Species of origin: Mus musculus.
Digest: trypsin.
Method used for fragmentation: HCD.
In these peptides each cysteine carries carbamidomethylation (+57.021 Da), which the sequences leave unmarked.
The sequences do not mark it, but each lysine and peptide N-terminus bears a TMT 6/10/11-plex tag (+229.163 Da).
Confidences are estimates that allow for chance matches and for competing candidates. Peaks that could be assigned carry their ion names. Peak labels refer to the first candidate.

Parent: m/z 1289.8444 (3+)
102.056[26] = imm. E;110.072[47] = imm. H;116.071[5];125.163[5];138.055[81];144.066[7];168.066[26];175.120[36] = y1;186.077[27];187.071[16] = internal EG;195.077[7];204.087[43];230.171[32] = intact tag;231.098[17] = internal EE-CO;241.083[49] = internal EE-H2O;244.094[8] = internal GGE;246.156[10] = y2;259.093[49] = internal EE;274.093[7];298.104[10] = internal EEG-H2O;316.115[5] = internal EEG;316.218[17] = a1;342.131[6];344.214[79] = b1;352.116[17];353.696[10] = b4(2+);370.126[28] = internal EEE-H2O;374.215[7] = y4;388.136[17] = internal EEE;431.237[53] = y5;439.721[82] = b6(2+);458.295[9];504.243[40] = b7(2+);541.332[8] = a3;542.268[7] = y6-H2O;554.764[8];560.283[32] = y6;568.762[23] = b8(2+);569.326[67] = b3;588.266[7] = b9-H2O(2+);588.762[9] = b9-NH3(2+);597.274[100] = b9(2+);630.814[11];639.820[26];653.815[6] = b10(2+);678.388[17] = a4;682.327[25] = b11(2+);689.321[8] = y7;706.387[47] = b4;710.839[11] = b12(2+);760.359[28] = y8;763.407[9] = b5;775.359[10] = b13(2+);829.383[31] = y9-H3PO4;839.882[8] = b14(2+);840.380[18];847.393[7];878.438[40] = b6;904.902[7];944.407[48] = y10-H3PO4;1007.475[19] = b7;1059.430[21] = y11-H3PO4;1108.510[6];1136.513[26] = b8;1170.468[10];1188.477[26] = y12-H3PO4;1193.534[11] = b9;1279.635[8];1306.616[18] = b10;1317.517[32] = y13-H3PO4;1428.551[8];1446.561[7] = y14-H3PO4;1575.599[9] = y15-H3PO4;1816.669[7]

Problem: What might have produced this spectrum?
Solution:
1) NPQHGDEEGLGGEEEEEEEEEEDDS(ph)AEEGGAAR, confident

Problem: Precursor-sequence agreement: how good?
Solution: Theoretical m/z = 1289.8364, thus error = +6.2 ppm.